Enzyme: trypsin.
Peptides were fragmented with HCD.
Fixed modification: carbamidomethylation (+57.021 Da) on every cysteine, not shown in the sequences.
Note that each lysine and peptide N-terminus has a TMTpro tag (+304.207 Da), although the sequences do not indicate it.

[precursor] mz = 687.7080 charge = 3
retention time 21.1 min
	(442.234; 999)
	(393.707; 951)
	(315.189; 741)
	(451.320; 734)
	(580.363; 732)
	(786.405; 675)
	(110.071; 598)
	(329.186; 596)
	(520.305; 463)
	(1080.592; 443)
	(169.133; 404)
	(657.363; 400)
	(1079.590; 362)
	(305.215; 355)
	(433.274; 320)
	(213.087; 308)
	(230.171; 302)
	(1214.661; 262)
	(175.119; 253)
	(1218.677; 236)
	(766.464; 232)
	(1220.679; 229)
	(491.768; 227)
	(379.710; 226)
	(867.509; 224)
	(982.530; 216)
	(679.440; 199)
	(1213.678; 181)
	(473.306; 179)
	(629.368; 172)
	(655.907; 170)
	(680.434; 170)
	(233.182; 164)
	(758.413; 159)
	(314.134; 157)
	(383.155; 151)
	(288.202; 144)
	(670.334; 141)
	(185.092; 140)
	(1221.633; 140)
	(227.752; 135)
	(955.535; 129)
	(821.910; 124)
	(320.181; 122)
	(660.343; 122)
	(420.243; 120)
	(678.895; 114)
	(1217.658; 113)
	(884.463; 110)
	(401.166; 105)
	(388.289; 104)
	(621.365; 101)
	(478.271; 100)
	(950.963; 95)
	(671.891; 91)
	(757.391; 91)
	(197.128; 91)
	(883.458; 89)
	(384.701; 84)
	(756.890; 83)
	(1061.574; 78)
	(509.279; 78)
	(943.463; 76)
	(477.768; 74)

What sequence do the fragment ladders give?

For the precursor at m/z 687.7080 in charge state 3+, the neutral mass is 2060.102 Da.

y ladder (C-terminus first), start = water + proton (19.018):
y1 451.320: +432.302 = K(+304.21)
y2 580.363: +129.043 = E
y4 766.464: +186.101 = maybe S + V; order not shown
y5 867.509: +101.045 = T
Interval from the last y ion to the full peptide (MH+): 1193.60 = an open gap

b ions: N-terminus first, starting mass one proton (1.007):
b1 433.274: +432.267 = Q with the terminal +304.21
b2 520.305: +87.031 = S
b3 657.363: +137.058 = H
b4 786.405: +129.042 = E
b5 883.458: +97.053 = P
b6 982.530: +99.072 = V
b7 1079.590: +97.060 = P

b 1079.590 plus y 867.509 differs from the neutral mass plus two protons by 115.02 = D

The steps fix QSHEPVPDT<186.101>EK, where a mass stands for residues that they leave open.

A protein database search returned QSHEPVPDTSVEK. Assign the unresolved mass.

- SV: calculated 186.100, observed 186.101
Peptide mass: 2060.104 Da (calculated).

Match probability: 0.99
Interpreted peaks: {"110.071": "imm(H)", "169.133": "internal PV-CO", "185.092": "internal PD-CO", "197.128": "internal PV", "213.087": "internal PD", "305.215": "whole tag", "314.134": "internal PDT", "320.181": "b3-H2O²⁺", "329.186": "b3²⁺", "384.701": "b4-H2O²⁺", "393.707": "b4²⁺", "401.166": "internal PDTS", "433.274": "b1", "442.234": "b5²⁺", "451.320": "y1", "491.768": "b6²⁺", "520.305": "b2", "580.363": "y2", "629.368": "a3", "657.363": "b3", "758.413": "a4", "766.464": "y4", "786.405": "b4", "867.509": "y5", "883.458": "b5", "982.530": "b6", "1061.574": "b7-H2O", "1079.590": "b7", "1080.592": "b7 M+1"}